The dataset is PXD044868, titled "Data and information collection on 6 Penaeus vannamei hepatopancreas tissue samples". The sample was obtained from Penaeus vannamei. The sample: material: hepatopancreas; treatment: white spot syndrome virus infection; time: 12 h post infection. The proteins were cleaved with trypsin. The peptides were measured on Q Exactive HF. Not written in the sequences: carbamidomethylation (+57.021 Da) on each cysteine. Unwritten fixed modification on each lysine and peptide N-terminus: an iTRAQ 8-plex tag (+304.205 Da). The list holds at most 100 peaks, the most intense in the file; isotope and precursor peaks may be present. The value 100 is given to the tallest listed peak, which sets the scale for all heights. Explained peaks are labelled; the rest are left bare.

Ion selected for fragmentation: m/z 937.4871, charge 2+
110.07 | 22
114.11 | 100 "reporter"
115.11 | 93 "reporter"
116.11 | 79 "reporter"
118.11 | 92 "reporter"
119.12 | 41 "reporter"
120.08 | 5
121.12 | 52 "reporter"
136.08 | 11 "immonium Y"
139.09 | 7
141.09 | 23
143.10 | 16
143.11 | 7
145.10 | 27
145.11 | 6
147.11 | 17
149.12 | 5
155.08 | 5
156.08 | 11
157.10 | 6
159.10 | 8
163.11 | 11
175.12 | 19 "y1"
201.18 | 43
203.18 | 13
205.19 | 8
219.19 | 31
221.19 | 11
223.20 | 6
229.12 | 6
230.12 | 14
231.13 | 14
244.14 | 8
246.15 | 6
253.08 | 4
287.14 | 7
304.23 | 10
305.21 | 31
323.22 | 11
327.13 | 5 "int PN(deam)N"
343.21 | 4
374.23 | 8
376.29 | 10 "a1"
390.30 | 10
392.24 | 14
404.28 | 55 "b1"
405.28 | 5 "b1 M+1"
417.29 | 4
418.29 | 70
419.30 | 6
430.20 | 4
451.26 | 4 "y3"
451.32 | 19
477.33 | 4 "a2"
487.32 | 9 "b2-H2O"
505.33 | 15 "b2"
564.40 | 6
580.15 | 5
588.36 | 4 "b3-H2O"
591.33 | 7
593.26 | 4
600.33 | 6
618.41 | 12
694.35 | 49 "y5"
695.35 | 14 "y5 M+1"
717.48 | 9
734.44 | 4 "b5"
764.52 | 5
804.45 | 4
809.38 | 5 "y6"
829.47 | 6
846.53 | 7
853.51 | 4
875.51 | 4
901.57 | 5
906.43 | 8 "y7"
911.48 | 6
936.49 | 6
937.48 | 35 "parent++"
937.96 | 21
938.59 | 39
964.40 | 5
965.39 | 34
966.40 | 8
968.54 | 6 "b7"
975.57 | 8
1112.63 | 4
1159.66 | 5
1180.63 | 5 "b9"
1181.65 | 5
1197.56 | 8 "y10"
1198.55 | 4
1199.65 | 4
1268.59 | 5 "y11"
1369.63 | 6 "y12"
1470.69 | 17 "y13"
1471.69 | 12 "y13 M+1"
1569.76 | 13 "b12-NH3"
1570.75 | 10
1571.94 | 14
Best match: VTTAGFSPN(deam)NEYLR (confidence 0.50); VTTAGFSPN(deam)NEYIR (confidence 0.50)
The I/L forms fit the peaks equally well.